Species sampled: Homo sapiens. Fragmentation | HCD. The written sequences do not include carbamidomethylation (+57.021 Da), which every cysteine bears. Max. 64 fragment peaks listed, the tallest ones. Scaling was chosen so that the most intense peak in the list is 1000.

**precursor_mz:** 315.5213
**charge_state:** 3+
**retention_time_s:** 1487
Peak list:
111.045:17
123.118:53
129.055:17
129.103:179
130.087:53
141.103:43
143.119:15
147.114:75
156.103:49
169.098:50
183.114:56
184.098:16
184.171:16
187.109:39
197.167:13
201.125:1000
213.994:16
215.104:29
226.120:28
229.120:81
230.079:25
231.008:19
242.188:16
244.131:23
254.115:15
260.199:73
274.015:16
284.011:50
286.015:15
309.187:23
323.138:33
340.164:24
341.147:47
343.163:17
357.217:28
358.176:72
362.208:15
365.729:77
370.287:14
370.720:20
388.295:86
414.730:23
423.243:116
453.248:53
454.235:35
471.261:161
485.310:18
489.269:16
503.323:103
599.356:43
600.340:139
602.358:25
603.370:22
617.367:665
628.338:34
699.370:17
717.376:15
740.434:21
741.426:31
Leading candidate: VDINDKLK
Confidence: firm
Modified residues: none | Share of listed intensity explained: 50% | Bonds covered: 7 of 7 | Source protein: ADP-ribose pyrophosphatase, mitochondrial (NUDT9, Q9BW91) | Organism: Homo sapiens | Neutral mass: 943.542 Da | Order taken from the database: none
Labelled peaks:
mz,ion
129.103,y1-H2O
130.087,y1-NH3
147.114,y1
187.109,a2
215.104,b2
242.188,y2-H2O
260.199,y2
309.187,y5^2+
343.163,int(DIN)
357.217,y6-NH3^2+
358.176,int(NDK)
365.729,y6^2+
370.287,y3-H2O
388.295,y3
414.730,y7-NH3^2+
423.243,y7^2+
471.261,int(INDK)
485.310,y4-H2O
503.323,y4
599.356,y5-H2O
600.340,y5-NH3
617.367,y5